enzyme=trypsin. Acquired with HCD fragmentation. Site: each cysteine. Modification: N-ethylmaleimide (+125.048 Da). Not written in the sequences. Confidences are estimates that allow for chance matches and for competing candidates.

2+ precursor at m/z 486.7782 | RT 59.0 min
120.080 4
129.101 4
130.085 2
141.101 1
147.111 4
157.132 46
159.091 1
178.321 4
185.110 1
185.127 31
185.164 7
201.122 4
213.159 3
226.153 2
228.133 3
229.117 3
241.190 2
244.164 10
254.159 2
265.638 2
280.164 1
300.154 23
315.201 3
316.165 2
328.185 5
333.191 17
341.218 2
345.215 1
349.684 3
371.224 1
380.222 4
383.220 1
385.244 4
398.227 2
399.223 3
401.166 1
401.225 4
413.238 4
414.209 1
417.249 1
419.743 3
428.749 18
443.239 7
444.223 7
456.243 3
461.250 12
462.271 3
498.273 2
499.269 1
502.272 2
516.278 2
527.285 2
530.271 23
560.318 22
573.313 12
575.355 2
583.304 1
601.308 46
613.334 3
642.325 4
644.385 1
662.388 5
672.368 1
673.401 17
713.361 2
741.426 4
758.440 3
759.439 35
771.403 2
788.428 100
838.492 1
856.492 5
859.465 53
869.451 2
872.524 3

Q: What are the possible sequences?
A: LADLVQWK (confidence 99%)

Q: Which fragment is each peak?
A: 129.101 = y1-H2O+; 130.085 = y1-NH3+; 147.111 = y1+; 157.132 = a2+; 159.091 = imm W; 185.127 = b2+; 185.164 = LV-CO internal; 201.122 = DL-CO internal; 213.159 = LV internal; 228.133 = VQ internal; 229.117 = DL internal; 300.154 = b3+; 316.165 = y2-NH3+; 328.185 = DLV internal; 333.191 = y2+; 341.218 = LVQ internal; 385.244 = a4+; 399.223 = ADLV internal; 413.238 = b4+; 414.209 = VQW internal; 443.239 = y3-H2O+; 444.223 = y3-NH3+; 456.243 = DLVQ internal; 461.250 = y3+; 560.318 = y4+; 673.401 = y5+; 771.403 = y6-NH3+; 788.428 = y6+; 859.465 = y7+
Likely interfering peptide: RPFEAPPSLFAPK, charge 3, m/z 486.27; its peaks: 244.164 = y2+; 254.159 = b2+; 315.201 = y3+; 401.225 = b3+; 462.271 = y4+; 530.271 = b4+; 575.355 = y5+; 601.308 = b5+; 662.388 = y6+; 759.439 = y7+; 856.492 = y8+